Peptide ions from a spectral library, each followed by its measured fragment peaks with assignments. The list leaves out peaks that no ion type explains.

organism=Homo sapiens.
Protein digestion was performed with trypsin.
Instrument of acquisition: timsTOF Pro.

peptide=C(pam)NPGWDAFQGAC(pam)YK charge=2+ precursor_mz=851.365
{272.071, 56} (b2-NH3)
{289.098, 203} (b2)
{369.124, 33} (b3-NH3)
{426.145, 107} (b4-NH3)
{443.170, 102} (b4)
{456.190, 148} (int(PGWD))
{484.226, 160} (y3)
{527.229, 53} (int(PGWDA))
{555.261, 74} (y4)
{601.257, 81} (a5)
{612.224, 67} (b5-NH3)
{612.283, 213} (y5)
{629.250, 91} (b5)
{674.290, 31} (int(PGWDAF))
{707.317, 999} (y12^2)
{727.254, 82} (b6-NH3)
{740.339, 174} (y6)
{744.278, 42} (b6)
{764.338, 50} (y13^2)
{764.839, 64} (y13^2 iso1)
{798.288, 73} (b7-NH3)
{815.310, 36} (b7)
{842.354, 32} (precursor-H2O^2)
{842.846, 67} (precursor-NH3^2)
{843.352, 98} (precursor-NH3^2 iso1)
{887.409, 200} (y7)
{958.443, 181} (y8)
{1073.471, 336} (y9)
{1259.553, 108} (y10)
{1316.579, 34} (y11)
{1413.625, 298} (y12)
Certainty: very strong

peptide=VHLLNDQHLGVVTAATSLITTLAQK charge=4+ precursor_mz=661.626
{346.208, 146} (y3)
{350.218, 99} (b3)
{479.251, 84} (b8^2)
{535.794, 126} (b9^2)
{560.342, 366} (y5)
{564.310, 111} (b10^2)
{613.841, 329} (b11^2)
{663.373, 617} (b12^2)
{704.890, 319} (b13-H2O^2)
{713.895, 285} (b13^2)
{740.411, 192} (b14-H2O^2)
{740.905, 203} (b14-NH3^2)
{749.419, 244} (b14^2)
{749.915, 280} (b14^2 iso1)
{774.470, 999} (y7)
{784.938, 194} (b15^2)
{785.436, 343} (b15^2 iso1)
{826.449, 117} (b16-H2O^2)
{869.544, 80} (y8-H2O)
{869.969, 144} (b17-H2O^2)
{870.466, 229} (b17-NH3^2)
{887.550, 239} (y8)
{974.585, 262} (y9)
Certainty: very strong

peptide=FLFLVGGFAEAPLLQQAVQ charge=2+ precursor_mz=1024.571
{261.161, 234} (b2)
{408.231, 488} (b3)
{445.242, 220} (y4)
{452.285, 223} (int(PLLQ))
{521.305, 384} (b4)
{573.291, 323} (y5)
{620.382, 470} (b5)
{651.380, 445} (int(PLLQQA))
{734.426, 232} (b7)
{896.525, 999} (y8)
{952.519, 546} (b9)
{967.555, 198} (y9)
{1016.043, 205} (precursor-NH3^2)
{1081.566, 377} (b10)
{1152.606, 612} (b11)
{1153.608, 612} (b11 iso1)
Certainty: very strong

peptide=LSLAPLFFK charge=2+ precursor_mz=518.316
{272.163, 36} (int(SLA))
{294.185, 90} (y2)
{296.195, 59} (b3-H2O)
{326.198, 98} (y5^2)
{358.214, 170} (int(PLF))
{429.250, 48} (int(APLF))
{441.249, 208} (y3)
{482.298, 46} (b5)
{505.282, 107} (int(PLFF))
{554.340, 77} (y4)
{651.385, 999} (y5)
{722.424, 326} (y6)
{835.509, 195} (y7)
{922.536, 282} (y8)
Certainty: very strong